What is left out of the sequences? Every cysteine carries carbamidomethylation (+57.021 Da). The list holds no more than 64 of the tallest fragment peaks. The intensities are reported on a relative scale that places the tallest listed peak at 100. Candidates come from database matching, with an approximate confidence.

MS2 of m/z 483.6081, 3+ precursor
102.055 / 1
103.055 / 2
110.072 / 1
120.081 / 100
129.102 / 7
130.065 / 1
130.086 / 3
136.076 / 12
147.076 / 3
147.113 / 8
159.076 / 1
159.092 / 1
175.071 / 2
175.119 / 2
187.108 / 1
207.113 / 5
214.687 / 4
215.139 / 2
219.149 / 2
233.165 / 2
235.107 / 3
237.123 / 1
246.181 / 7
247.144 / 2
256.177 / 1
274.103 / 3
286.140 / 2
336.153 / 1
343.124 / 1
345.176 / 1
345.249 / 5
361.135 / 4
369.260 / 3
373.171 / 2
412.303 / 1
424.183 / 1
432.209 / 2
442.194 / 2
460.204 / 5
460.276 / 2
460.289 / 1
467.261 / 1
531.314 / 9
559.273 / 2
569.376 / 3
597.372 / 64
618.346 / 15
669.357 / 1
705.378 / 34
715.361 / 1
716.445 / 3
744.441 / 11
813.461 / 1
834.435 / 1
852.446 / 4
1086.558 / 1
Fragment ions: 147.113 [y1 +K], 246.181 [y2 +V], 345.249 [y3 +V], 460.276 [y4 +D], 531.314 [y5 +A], 618.346 [y6 +S], 705.378 [y7 +S], 852.446 [y8 +F], 256.177 [b2 +RV], 369.260 [b3 +I], 597.372 [b5 +DL], 744.441 [b6 +F], 129.102 [y1-H2O], 130.086 [y1-NH3], 834.435 [y8-H2O], 120.081 [b2-NH3++], 467.261 [b4-NH3], 813.461 [b7-H2O], 1086.558 [b10-H2O], 569.376 [a5], 716.445 [a6], 147.076 [int(SS-CO)], 159.076 [int(SA)], 175.071 [int(SS)], 207.113 [int(FS-CO)], 235.107 [int(FS)], 274.103 [int(SAD)], 286.140 [int(ADV)], 361.135 [int(SSAD)], 373.171 [int(SADV)]
Candidates: {"RVIDLFSSADVVK": "99%"}
Modified residues: none | Chemical formula: C65H109N17O20 | Monoisotopic mass: 1447.8035 Da | Precursor error: -0.7 ppm | Cleavages seen: 10 of 12 | Neutral mass: 1447.802 Da

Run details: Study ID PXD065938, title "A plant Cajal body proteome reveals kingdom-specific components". The sample comes from Nicotiana benthamiana. Conditions of this sample: material: leaf; extract: streptavidin-enriched biotinylated proteins; treatment: biotin labelling; method: Q Exactive HF, top7; pooled peak list. Peptides were produced with trypsin as the protease. Fragment m/z values are singly charged equivalents where a charge could be assigned, and as recorded otherwise.